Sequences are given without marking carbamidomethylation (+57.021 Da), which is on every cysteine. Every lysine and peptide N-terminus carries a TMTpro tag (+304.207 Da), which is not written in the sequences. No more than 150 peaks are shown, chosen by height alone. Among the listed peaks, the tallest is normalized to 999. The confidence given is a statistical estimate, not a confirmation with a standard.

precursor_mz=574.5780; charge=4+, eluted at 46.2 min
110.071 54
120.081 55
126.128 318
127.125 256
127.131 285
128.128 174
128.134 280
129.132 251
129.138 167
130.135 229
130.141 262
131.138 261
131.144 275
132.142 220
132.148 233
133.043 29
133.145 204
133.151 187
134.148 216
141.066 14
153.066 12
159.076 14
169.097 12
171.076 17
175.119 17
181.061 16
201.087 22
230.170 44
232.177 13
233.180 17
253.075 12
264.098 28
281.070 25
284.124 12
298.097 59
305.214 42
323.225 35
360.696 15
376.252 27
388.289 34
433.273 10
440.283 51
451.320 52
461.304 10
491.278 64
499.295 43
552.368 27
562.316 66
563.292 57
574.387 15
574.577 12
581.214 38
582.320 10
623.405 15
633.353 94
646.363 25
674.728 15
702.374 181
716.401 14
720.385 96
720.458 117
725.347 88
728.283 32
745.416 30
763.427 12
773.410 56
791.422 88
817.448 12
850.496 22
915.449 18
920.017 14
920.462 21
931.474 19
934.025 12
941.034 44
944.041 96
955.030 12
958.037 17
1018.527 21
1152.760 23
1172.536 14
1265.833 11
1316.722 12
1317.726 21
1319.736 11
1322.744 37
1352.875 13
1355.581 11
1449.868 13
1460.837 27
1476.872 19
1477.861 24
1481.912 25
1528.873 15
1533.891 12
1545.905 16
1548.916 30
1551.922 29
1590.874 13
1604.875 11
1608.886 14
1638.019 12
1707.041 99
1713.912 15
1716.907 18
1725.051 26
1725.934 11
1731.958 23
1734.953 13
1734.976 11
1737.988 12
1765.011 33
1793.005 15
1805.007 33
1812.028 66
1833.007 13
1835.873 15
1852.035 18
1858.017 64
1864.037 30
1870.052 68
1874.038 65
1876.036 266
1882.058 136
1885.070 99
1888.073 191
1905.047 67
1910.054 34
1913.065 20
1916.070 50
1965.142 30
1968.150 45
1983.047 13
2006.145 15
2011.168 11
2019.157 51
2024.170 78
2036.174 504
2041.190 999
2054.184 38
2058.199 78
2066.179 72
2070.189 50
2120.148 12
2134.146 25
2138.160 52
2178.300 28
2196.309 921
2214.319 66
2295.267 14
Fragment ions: 451.320 [y1 +K]; 552.368 [y2 +T]; 623.405 [y3 +A]; 720.458 [y4 +P]; 1152.760 [y5 +K]; 1265.833 [y6 +L]; 1352.875 [y7 +S]; 1481.912 [y8 +E]; 1638.019 [y9 +R]; 1805.007 [y10 +S(ph)]; 376.252 [b1 +A]; 491.278 [b2 +D]; 1707.041 [y10-H3PO4]; 716.401 [b4-H3PO4]; 1477.861 [b8-H3PO4]; 574.577 [prec^4+]; 305.214 [cleaved tag]; 126.128 [tag reporter]; 127.125 [tag reporter]; 127.131 [tag reporter]; 128.128 [tag reporter]; 128.134 [tag reporter]; 129.132 [tag reporter]; 129.138 [tag reporter]; 130.135 [tag reporter]; 130.141 [tag reporter]; 131.138 [tag reporter]; 131.144 [tag reporter]; 132.142 [tag reporter]; 132.148 [tag reporter]; 133.145 [tag reporter]; 133.151 [tag reporter]; 134.148 [tag reporter]
Sequence: ADS(ph)RESLKPATK
Assignment confidence: more likely than not
Also possible: ADSRES(ph)LKPATK, less likely
Source protein: Microtubule-associated protein 1B (Map1b, P15205) | Residues: 539-550 | Organism: Rattus norvegicus | Precursor neutral mass: 2294.283 Da

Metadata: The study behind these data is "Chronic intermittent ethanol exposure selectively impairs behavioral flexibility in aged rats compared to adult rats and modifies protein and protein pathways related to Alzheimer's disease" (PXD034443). The sample originates from Rattus norvegicus. Recorded for this sample: material: hippocampus; time: young adult (8 weeks old at start); tmt mix: ethanol gavage and water gavage rats; fraction: 1. The proteins underwent trypsin digestion. The peptides were measured on Q Exactive HF.